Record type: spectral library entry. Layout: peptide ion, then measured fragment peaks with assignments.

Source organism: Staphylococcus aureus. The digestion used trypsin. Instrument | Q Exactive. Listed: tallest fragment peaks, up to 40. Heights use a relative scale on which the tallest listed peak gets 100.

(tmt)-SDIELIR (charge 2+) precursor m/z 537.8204
(102.055 6.5) "immonium E"
(112.087 5.9) "immonium R-NH3"
(115.087 3.0)
(116.071 6.0)
(120.081 1.9)
(156.113 6.2)
(158.092 10.8) "y(1)-NH3+"
(175.119 69.0) "y(1)+"
(186.153 1.8)
(188.159 2.7)
(199.180 5.0) "LI-CO internal"
(227.175 3.1) "LI internal"
(230.170 18.4) "intact tag"
(243.134 4.8) "IE internal"
(271.176 12.2) "y(2)-NH3+"
(288.202 4.9) "y(2)+"
(317.202 4.8) "b(1)+"
(356.217 3.1) "IEL internal"
(358.160 2.8) "DIE internal"
(360.244 3.4)
(384.260 4.3) "y(3)-NH3+"
(401.286 20.0) "y(3)+"
(432.228 44.7) "b(2)+"
(517.318 2.5) "a(3)+"
(530.330 4.3) "y(4)+"
(545.312 24.2) "b(3)+"
(643.412 45.7) "y(5)+"
(646.360 12.2) "a(4)+"
(674.355 100.0) "b(4)+"
(741.420 2.4) "y(6)-NH3+"
(758.440 7.3) "y(6)+"
(769.428 2.2) "b(5)-H2O+"
(787.438 57.9) "b(5)+"
(845.471 11.1)
(872.527 2.3) "a(6)+"
(899.484 5.0)
(900.528 6.6) "b(6)+"
(902.496 4.8)
(916.507 20.8)
(1056.624 5.3)
How sure: 99%

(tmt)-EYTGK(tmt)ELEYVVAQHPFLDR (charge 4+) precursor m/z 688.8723
(101.071 8.4) "immonium Q"
(102.055 5.4) "immonium E"
(110.071 81.2) "immonium H"
(136.076 30.7) "immonium Y"
(175.119 29.5) "y(1)+"
(211.144 5.1)
(217.133 5.7) "PF-CO internal"
(230.170 11.3) "intact tag"
(245.128 7.9) "PF internal"
(359.212 5.6) "b(1)+"
(376.275 11.5)
(403.229 5.5) "y(3)+"
(456.338 4.6)
(473.239 4.9) "PFLD internal"
(539.338 5.1)
(550.297 10.7) "y(4)+"
(630.325 5.0) "y(5)-NH3+"
(647.350 100.0) "y(5)+"
(661.446 6.4)
(766.398 6.9) "y(6)-H2O+"
(784.409 23.2) "y(6)+"
(815.481 4.3)
(895.442 4.2) "y(7)-NH3+"
(912.466 7.2) "y(7)+"
(983.504 17.4) "y(8)+"
(1037.602 6.9) "b(5)+"
(1082.573 9.5) "y(9)+"
(1166.644 24.9) "b(6)+"
(1279.728 16.8) "b(7)+"
(1380.776 9.3) "a(8)+"
(1408.770 89.7) "b(8)+"
(1543.838 15.0) "a(9)+"
(1571.833 79.2) "b(9)+"
(1642.907 8.9) "a(10)+"
(1642.956 4.3)
(1670.901 56.6) "b(10)+"
(1769.970 30.1) "b(11)+"
(1841.008 17.2) "b(12)+"
(1858.033 5.7)
(1969.064 6.1) "b(13)+"
How sure: 99%

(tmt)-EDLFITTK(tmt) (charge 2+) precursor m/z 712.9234
(110.071 20.4)
(120.081 10.9) "immonium F"
(136.076 9.3)
(173.150 5.3)
(175.119 8.7)
(186.153 4.6)
(188.160 7.4)
(230.170 100.0) "intact tag"
(248.181 21.0)
(331.218 12.3) "a(1)+"
(376.275 46.6) "y(1)+"
(402.255 5.6)
(474.239 91.4) "b(2)+"
(477.323 25.6) "y(2)+"
(489.359 5.8)
(559.328 10.3) "a(3)+"
(578.370 49.4) "y(3)+"
(587.323 40.6) "b(3)+"
(641.380 9.4)
(690.909 10.7)
(691.454 30.2) "y(4)+"
(703.919 10.9) "parent-H2O++"
(706.397 13.8) "a(4)+"
(717.418 22.5)
(721.370 6.2)
(734.391 65.0) "b(4)+"
(819.482 8.7) "a(5)+"
(834.451 4.9)
(838.523 29.0) "y(5)+"
(842.409 4.6)
(847.475 36.4) "b(5)+"
(930.512 8.7) "b(6)-H2O+"
(948.522 13.6) "b(6)+"
(951.607 25.8) "y(6)+"
(1031.557 4.4) "b(7)-H2O+"
(1049.568 4.8) "b(7)+"
(1066.633 13.8) "y(7)+"
(1195.678 11.1)
(1266.714 25.9)
(1269.725 23.5)
How sure: 99%

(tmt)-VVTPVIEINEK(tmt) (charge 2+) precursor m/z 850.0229
(169.134 4.7) "PV-CO internal"
(173.150 5.7)
(188.160 4.0)
(197.128 6.6) "PV internal"
(230.170 100.0) "intact tag"
(301.244 41.8) "a(1)+"
(310.212 4.5) "PVI internal"
(328.255 3.7)
(329.239 79.2) "b(1)+"
(376.276 33.8) "y(1)+"
(400.312 10.9) "a(2)+"
(428.307 72.7) "b(2)+"
(439.256 9.2) "PVIE internal"
(485.329 12.9)
(485.365 5.1)
(501.360 9.6) "a(3)+"
(505.318 15.6) "y(2)+"
(511.344 6.9) "b(3)-H2O+"
(529.355 69.2) "b(3)+"
(619.361 32.9) "y(3)+"
(697.481 6.2) "a(5)+"
(725.476 19.9) "b(5)+"
(732.445 28.1) "y(4)+"
(838.560 14.6) "b(6)+"
(861.487 26.0) "y(5)+"
(967.602 22.1) "b(7)+"
(974.572 23.4) "y(6)+"
(1073.641 6.1) "y(7)+"
(1080.689 8.2) "b(8)+"
(1170.693 79.3) "y(8)+"
(1194.730 4.6) "b(9)+"
(1227.714 4.9)
(1271.740 26.4) "y(9)+"
(1323.772 5.0) "b(10)+"
(1370.809 29.9) "y(10)+"
(1469.881 6.4)
(1540.916 11.4)
(1655.012 8.7)
(1681.031 7.7)
(1685.941 11.4)
How sure: 99%

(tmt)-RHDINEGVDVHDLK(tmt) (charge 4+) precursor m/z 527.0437
(110.072 79.3) "immonium H"
(166.061 6.8)
(181.108 2.2)
(209.140 3.1) "VH-CO internal"
(220.108 3.5)
(230.170 12.0) "intact tag"
(237.134 9.3) "VH internal"
(253.093 11.5) "HD internal"
(344.249 3.2)
(352.161 4.1) "DVH internal"
(376.276 23.3) "y(1)+"
(386.272 2.8) "b(1)+"
(489.360 39.2) "y(2)+"
(523.330 2.3) "b(2)+"
(566.372 2.8)
(604.386 51.7) "y(3)+"
(621.330 10.4) "b(3)-NH3+"
(624.321 2.3) "b(9)-H2O++"
(638.357 25.8) "b(3)+"
(706.419 2.5)
(723.435 2.5) "y(4)-H2O+"
(741.445 26.2) "y(4)+"
(751.441 3.7) "b(4)+"
(840.515 4.2) "y(5)+"
(848.457 3.8) "b(5)-NH3+"
(865.484 7.5) "b(5)+"
(966.532 5.9) "a(6)+"
(994.527 11.3) "b(6)+"
(1034.522 3.9) "b(7)-NH3+"
(1051.549 24.3) "b(7)+"
(1108.519 3.1)
(1122.622 6.9) "a(8)+"
(1150.617 9.0) "b(8)+"
(1167.642 3.2)
(1193.659 4.0)
(1248.621 6.3) "b(9)-NH3+"
(1265.643 100.0) "b(9)+"
(1364.712 8.3) "b(10)+"
(1579.989 5.6)
(1616.798 4.3) "b(12)+"
How sure: 99%

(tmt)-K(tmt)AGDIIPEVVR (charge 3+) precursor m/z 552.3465
(112.087 3.1) "immonium R-NH3"
(158.092 5.6) "y(1)-NH3+"
(175.119 36.4) "y(1)+"
(199.108 3.4) "PE-CO internal"
(227.102 15.6) "PE internal"
(230.170 14.1) "intact tag"
(245.181 3.3)
(257.160 5.6) "y(2)-NH3+"
(288.203 8.1)
(326.171 11.5) "PEV internal"
(344.249 4.0)
(373.255 14.7) "y(3)+"
(415.259 7.7)
(471.809 3.6)
(559.432 6.3) "a(1)+"
(582.324 5.8) "y(5)-NH3+"
(587.427 5.3) "b(1)+"
(599.351 35.6) "y(5)+"
(630.469 4.2) "a(2)+"
(647.428 4.3)
(672.387 3.4)
(748.953 16.0)
(758.528 6.2)
(760.512 6.3)
(825.518 21.2) "y(7)+"
(830.512 100.0) "b(4)+"
(915.601 3.2) "a(5)+"
(943.597 37.2) "b(5)+"
(997.566 4.7) "y(9)+"
(1028.686 9.8) "a(6)+"
(1056.681 46.1) "b(6)+"
(1068.604 8.5) "y(10)+"
(1254.780 4.1) "a(8)+"
(1282.775 27.1) "b(8)+"
(1338.772 3.6)
(1340.771 4.7)
(1346.787 3.2)
(1381.844 4.5) "b(9)+"
(1423.862 6.4)
(1497.897 32.3)
How sure: 99%